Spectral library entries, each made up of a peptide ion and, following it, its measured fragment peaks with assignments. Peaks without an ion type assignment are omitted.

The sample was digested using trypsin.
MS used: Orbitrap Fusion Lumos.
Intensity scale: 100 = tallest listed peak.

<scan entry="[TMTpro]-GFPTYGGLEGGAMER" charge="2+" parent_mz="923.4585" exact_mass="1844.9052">
<mz_values>305.213 362.239 481.309 506.240 509.305 620.281 669.307 707.400 914.457 919.421 927.482 976.445 984.510 1139.510 1240.550 1337.615 1484.669</mz_values>
<intensity_values>17 39 37 7 68 57 9 12 13 11 9 22 12 13 11 100 20</intensity_values>
<ion>"cleaved tag" "b1" "a2" "y4" "b2" "y6" "y13++" "b4" "p-H2O++" "y9" "b6" "y10" "b7" "y11" "y12" "y13" "y14"</ion>
</scan>
Confidence: firm, 99%

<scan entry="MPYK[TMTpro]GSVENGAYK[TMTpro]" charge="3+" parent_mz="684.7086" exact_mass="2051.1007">
<mz_values>136.076 305.214 392.163 412.737 451.320 475.757 525.293 596.373 614.383 641.026 693.427 740.423 742.443 824.468 830.985 837.479 839.461 856.484 936.547 950.499 967.517 968.514 985.527 1084.599 1228.640</mz_values>
<intensity_values>19 29 20 18 100 10 8 9 96 9 19 6 53 6 7 7 8 34 6 6 10 15 32 7 10</intensity_values>
<ion>"immonium Y" "cleaved tag" "b3" "b4++" "y1" "b6-H2O++" "b7-H2O++" "y2-H2O" "y2" "y12+++" "internal-PYK[TMTpro]" "internal-YK[TMTpro]GS" "y4" "b4" "y10++" "internal-PYK[TMTpro]GS" "y5-NH3" "y5" "internal-PYK[TMTpro]GSV" "b6-H2O" "y6-H2O" "b6" "y6" "y7" "y9"</ion>
</scan>
Confidence: firm, 99%